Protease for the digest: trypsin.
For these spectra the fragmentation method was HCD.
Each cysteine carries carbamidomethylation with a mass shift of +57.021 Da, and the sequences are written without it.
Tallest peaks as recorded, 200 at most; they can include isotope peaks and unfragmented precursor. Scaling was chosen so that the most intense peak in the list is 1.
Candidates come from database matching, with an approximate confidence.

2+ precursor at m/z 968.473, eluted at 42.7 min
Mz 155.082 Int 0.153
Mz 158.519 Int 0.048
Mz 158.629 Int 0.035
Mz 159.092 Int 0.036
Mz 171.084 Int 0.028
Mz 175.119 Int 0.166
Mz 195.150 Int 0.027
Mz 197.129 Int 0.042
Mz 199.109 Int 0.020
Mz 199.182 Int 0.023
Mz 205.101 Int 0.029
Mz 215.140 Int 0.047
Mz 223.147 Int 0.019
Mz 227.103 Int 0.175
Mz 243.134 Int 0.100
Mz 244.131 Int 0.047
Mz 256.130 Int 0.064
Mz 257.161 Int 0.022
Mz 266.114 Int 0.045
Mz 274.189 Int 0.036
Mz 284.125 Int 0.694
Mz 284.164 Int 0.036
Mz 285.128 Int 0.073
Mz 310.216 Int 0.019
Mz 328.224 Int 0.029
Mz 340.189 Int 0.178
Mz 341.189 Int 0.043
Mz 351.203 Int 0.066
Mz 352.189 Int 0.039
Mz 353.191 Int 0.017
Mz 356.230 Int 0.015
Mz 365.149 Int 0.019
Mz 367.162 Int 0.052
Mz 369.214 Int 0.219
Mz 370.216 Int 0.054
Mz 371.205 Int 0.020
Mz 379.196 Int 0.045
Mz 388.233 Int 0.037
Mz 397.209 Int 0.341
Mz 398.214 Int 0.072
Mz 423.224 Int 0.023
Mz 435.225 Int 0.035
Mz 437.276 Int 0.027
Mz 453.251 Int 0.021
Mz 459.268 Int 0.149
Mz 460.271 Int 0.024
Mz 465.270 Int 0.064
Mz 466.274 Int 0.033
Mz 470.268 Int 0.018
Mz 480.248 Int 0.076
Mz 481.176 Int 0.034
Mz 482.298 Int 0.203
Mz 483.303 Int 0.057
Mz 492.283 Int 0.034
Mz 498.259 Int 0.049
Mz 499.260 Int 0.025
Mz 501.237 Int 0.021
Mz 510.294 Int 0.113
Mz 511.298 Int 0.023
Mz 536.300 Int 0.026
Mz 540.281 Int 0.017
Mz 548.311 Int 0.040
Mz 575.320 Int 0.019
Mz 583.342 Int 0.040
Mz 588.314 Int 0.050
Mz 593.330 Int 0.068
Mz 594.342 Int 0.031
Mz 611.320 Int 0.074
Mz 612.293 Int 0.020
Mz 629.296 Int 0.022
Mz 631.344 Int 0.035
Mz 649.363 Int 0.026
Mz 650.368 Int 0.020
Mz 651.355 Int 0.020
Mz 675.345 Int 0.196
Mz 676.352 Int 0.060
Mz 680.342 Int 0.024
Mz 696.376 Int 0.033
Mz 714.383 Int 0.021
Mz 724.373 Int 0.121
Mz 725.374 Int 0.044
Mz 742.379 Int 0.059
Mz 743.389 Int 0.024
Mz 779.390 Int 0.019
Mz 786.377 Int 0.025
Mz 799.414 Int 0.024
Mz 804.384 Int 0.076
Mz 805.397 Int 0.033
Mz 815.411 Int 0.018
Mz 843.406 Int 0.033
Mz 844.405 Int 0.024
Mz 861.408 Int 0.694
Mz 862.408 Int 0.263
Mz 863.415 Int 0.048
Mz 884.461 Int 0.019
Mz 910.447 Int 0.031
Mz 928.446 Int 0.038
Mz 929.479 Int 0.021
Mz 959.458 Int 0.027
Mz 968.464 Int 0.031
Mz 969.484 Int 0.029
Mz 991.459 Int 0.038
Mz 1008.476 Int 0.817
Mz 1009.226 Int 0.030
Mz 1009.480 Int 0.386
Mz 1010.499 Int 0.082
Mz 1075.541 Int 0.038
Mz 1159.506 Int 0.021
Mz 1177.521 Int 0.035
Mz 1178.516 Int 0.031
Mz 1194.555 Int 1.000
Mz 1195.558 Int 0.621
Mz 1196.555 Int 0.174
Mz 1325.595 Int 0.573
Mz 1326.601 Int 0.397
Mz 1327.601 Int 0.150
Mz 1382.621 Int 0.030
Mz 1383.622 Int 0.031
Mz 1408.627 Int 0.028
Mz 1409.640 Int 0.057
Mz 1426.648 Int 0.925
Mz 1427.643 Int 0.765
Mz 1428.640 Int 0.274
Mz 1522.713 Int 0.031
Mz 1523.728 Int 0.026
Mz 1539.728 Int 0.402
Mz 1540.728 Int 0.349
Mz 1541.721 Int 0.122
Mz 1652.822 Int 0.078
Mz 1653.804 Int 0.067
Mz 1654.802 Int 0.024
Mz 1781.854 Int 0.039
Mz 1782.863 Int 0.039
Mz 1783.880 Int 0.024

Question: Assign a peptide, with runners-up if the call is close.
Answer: GPELLTMWFGESEANVR (very strong)

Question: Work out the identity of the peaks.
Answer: y10 (1194.555); y12 (1426.648); y9 (1008.476); y12 iso1 (1427.643); y8 (861.408); b3 (284.125); y10 iso1 (1195.558); y11 (1325.595); y13 (1539.728); y11 iso1 (1326.601); y9 iso1 (1009.480); y13 iso1 (1540.728); b4 (397.209); y12 iso2 (1428.640); y8 iso1 (862.408); a4 (369.214); a5 (482.298); y6 (675.345); int. PEL (340.189); int. PE (227.103); y10 iso2 (1196.555); y1 (175.119); b2 (155.082); y11 iso2 (1327.601); y4 (459.268); y13 iso2 (1541.721); b7-18 (724.373); b5 (510.294); int. EL (243.134); y14 (1652.822); y7 (804.384); b3 iso1 (285.128); b4 iso1 (398.214); b6-18 (593.330); a3 (256.130); y6 iso1 (676.352); b7 (742.379); a5 iso1 (483.303); a4 iso1 (370.216); y5 (588.314); y8 iso2 (863.415); int. LT (215.140); b3-18 (266.114); b4-18 (379.196); b7-18 iso1 (725.374); int. PEL iso1 (341.189); int. LT-18 (197.129); y15 iso1 (1782.863); y15 (1781.854); y9-17 (991.459); b9 (1075.541); y3 (388.233); imm(W) (159.092); y2 (274.189); y10-17 (1177.521); b5-18 (492.283); y8-18 (843.406); y10-17 iso1 (1178.516); b8-18 (910.447); y13-17 (1522.713); prec(2+) (968.464); int. LLT (328.224); y12-18 (1408.627); prec-18(2+) (959.458); y13-17 iso1 (1523.728); y7-18 (786.377); y15 iso2 (1783.880); y4 iso1 (460.271); y8-18 iso1 (844.405); b7 iso1 (743.389); b5 iso1 (511.298); y2-17 (257.161); a7 (714.383); y3-17 (371.205); int. PE-28 (199.109); int. LLT-18 (310.216)